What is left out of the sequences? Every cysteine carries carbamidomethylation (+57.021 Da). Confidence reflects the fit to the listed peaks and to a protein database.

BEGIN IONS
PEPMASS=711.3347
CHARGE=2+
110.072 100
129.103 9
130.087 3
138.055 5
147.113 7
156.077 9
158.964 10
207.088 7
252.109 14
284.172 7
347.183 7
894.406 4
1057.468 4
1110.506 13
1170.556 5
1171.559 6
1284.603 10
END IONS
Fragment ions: 147.113 is y(1) +K, 284.172 is y(2) +H, 894.406 is y(7), 1057.468 is y(8) +Y, 1170.556 is y(9) +L, 1284.603 is y(10) +N, 252.109 is b(2) +HN, 129.103 is y(1)-18, 130.087 is y(1)-17, 347.183 is b(3)-18, 110.072 is imm(H), 1171.559 is y(9) iso1
Assignment: HNLYTCEVVHK, carrying a sodium ion in place of a proton (+21.982 Da) at an undetermined site (prob. 0.90)
Observed mass: 1420.655 Da

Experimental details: The biological source of the sample is Rattus norvegicus. Experimental condition: method: nanoLC-MS/MS, data-dependent acquisition, label-free. Digestion enzyme: trypsin.